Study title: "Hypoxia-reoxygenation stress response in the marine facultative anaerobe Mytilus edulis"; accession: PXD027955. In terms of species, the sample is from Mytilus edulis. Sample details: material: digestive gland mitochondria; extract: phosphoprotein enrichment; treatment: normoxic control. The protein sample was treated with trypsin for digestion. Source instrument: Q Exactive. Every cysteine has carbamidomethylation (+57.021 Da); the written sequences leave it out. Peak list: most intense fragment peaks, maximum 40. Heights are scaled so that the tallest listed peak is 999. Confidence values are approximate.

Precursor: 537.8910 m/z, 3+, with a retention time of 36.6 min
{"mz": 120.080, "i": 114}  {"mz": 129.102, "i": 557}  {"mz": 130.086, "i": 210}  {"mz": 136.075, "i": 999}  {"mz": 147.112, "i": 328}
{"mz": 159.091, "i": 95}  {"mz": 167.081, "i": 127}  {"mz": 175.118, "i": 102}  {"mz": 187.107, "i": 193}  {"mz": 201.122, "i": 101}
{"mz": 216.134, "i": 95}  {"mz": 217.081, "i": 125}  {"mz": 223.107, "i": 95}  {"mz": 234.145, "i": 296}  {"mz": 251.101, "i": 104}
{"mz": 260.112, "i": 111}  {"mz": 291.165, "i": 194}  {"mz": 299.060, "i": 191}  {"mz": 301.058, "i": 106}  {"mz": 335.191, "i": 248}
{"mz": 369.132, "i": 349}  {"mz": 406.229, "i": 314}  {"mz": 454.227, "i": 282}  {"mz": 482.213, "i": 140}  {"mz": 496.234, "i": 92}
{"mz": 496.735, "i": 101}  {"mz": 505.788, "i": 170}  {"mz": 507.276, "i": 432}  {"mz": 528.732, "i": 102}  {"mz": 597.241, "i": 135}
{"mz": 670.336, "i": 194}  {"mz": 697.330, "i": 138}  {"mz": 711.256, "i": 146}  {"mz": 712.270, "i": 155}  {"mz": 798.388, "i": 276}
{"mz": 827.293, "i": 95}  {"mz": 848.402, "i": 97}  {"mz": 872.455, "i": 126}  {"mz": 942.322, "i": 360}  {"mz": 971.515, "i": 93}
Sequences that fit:
- ACHIDDDDYTATSK (confidence 99%)
Modified residues: only the fixed ones; Formula: C65H98N18O28S; Calculated mass: 1610.6519 Da; Matched intensity: 60%; Backbone bonds with an ion: 11 of 13; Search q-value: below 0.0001; Order not shown by the fragments: A1-H3
Fragment ions: 136.075 = immonium Y; 129.102 = y1-H2O; 507.276 = y5; 942.322 = b8; 369.132 = b3; 147.112 = y1; 406.229 = y4; 234.145 = y2; 335.191 = y3; 130.086 = y1-NH3; 670.336 = y6; 712.270 = b6; 482.213 = b4; 597.241 = b5; 827.293 = b7; 216.134 = y2-H2O